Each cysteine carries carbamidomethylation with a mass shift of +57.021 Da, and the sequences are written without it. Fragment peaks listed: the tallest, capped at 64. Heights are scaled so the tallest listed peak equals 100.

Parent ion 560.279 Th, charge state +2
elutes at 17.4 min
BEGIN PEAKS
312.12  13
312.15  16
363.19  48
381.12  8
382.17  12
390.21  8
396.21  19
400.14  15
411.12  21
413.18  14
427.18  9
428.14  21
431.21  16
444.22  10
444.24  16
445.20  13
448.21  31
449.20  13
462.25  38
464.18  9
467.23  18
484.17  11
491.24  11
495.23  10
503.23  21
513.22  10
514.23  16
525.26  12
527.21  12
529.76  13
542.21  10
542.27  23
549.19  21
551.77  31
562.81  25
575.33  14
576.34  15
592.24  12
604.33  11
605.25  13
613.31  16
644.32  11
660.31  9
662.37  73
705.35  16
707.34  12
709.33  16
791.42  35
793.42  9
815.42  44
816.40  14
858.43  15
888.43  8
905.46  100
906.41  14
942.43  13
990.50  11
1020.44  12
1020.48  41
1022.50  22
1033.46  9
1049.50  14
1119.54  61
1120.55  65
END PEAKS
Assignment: VDNESIVTDK (confidence 99%)
Mods: none
Molecular formula: C46H78N12O20
Monoisotopic mass: 1118.5455 Da
Intensity explained: 36%
Bonds covered: 8 of 9
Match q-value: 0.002
Source protein: Carbamoyl-phosphate synthase large subunit (SAMN05444388_10380, A0A1M7DXS4)
Location: 559-568
Organism: Flavobacterium johnsoniae
Order not shown by the fragments: D9-K10
Peaks accounted for:
312.12: b3-17
363.19: y3
396.21: y7^2
444.24: y4-18
462.25: y4
527.21: b5-18
551.77: precursor-17^2
575.33: y5
662.37: y6
791.42: y7
858.43: b8
888.43: y8-17
905.46: y8
1020.48: y9

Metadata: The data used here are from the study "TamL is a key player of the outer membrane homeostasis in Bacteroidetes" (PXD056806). The sample is from Flavobacterium johnsoniae. Recorded for this sample: medium: CYE medium. Peptides were generated by digestion with trypsin. What were the spectra measured on? timsTOF Pro.